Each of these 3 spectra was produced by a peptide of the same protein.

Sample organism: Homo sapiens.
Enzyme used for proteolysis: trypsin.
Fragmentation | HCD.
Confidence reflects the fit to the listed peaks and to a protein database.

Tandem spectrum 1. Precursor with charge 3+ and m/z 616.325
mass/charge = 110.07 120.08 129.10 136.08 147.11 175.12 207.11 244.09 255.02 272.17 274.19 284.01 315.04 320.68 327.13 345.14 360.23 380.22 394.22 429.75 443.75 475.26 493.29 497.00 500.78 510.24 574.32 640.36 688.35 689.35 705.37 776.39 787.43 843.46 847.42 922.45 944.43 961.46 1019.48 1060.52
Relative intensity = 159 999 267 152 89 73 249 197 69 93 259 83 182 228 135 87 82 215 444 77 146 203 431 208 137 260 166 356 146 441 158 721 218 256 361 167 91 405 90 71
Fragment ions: [(147.11, "y1"), (360.23, "y3"), (475.26, "y4"), (574.32, "y5"), (689.35, "y6"), (776.39, "y7"), (847.42, "y8"), (961.46, "y9"), (1060.52, "y10"), (493.29, "b4"), (640.36, "b5"), (320.68, "b5 2+"), (787.43, "b6"), (394.22, "b6 2+"), (443.75, "b7 2+"), (500.78, "b8 2+"), (129.10, "y1-H2O"), (944.43, "y9-NH3"), (110.07, "imm(H)"), (120.08, "imm(F)")]
Call: KQVHFFVNASDVDNVK
How sure: 0.99

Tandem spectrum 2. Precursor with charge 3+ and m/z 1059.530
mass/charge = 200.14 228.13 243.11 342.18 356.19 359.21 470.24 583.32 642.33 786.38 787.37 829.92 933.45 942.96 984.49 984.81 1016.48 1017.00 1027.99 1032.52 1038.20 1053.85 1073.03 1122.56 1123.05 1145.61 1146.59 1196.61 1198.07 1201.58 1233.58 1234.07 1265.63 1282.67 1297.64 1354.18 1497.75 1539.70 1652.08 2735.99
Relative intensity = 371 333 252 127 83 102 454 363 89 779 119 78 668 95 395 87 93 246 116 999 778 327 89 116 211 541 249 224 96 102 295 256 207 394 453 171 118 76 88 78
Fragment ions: [(786.38, "y6"), (933.45, "y7"), (1032.52, "y8"), (1145.61, "y9"), (1282.67, "y10"), (1497.75, "y12"), (942.96, "y15 2+"), (1198.07, "y19 2+"), (1233.58, "y20 2+"), (1297.64, "y21 2+"), (1354.18, "y22 2+"), (228.13, "b2"), (342.18, "b3"), (470.24, "b4"), (583.32, "b5"), (1016.48, "b17 2+"), (1073.03, "b18 2+"), (1122.56, "b19 2+"), (1265.63, "y10-NH3"), (1201.58, "y20-CH4SO 2+"), (200.14, "a2"), (1053.85, "precursor-NH3 3+"), (243.11, "internal NQ"), (356.19, "internal INQ"), (1123.05, "b19 2+ isotope")]
Call: NINQIKAYISM[+15.9949]HSYSQHIVFPYSYTR
How sure: 0.99

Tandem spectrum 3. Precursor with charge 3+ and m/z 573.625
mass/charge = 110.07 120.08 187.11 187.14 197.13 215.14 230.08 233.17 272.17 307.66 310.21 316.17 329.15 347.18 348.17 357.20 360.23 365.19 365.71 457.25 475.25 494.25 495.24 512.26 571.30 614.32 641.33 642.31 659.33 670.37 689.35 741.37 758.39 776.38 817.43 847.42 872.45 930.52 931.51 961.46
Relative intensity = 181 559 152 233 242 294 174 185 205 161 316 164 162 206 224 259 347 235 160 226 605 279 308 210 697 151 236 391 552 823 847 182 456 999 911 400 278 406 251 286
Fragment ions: [(360.23, "y3"), (475.25, "y4"), (689.35, "y6"), (776.38, "y7"), (847.42, "y8"), (961.46, "y9"), (365.19, "b3"), (512.26, "b4"), (659.33, "b5"), (758.39, "b6"), (872.45, "b7"), (347.18, "b3-H2O"), (348.17, "b3-NH3"), (494.25, "b4-H2O"), (495.24, "b4-NH3"), (641.33, "b5-H2O"), (642.31, "b5-NH3"), (741.37, "b6-NH3"), (230.08, "internal DN"), (329.15, "internal VDN"), (110.07, "imm(H)"), (120.08, "imm(F)")]
Call: QVHFFVNASDVDNVK
How sure: 0.99

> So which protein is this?
Carboxypeptidase B2 (CPB2, Q96IY4).

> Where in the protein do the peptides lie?
KQVHFFVNASDVDNVK (66-81), QVHFFVNASDVDNVK (67-81), NINQIKAYISMHSYSQHIVFPYSYTR (299-324).

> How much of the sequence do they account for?
In residues: 42 of 423, or 10%.